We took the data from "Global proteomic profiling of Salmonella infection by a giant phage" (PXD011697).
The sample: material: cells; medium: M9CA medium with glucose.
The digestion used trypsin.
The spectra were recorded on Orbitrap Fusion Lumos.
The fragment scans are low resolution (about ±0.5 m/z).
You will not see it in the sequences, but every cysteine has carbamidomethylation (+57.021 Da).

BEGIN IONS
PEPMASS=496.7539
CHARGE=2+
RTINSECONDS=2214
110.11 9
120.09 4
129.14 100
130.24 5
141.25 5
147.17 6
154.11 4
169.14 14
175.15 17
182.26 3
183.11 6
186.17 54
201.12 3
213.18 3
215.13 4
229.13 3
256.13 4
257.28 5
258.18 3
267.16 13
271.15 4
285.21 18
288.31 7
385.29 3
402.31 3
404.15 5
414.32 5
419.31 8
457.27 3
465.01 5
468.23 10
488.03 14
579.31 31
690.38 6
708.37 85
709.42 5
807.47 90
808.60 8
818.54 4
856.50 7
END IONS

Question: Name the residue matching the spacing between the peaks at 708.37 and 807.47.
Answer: For a gap of 99.10, the match is valine (V), with residue mass 99.07.

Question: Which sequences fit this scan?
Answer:
1. GKVECMLR [confident]

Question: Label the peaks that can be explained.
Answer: y6 (807.47); y5 (708.37); b2 (186.17); y4 (579.31); b3 (285.21); y1 (175.15); parent-H2O++ (488.03); b2-NH3 (169.14); b3-H2O (267.16); y7++ (468.23); y3 (419.31); y6 iso1 (808.60); y2 (288.31); y5-H2O (690.38); y5 iso1 (709.42); a3 (257.28); b4 (414.32); y2-NH3 (271.15); b7 (818.54); y3-NH3 (402.31)

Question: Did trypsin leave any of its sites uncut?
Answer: Missed sites: 1, after K2.

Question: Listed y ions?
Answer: y1, y2, y3, y4, y5, y6 and y7.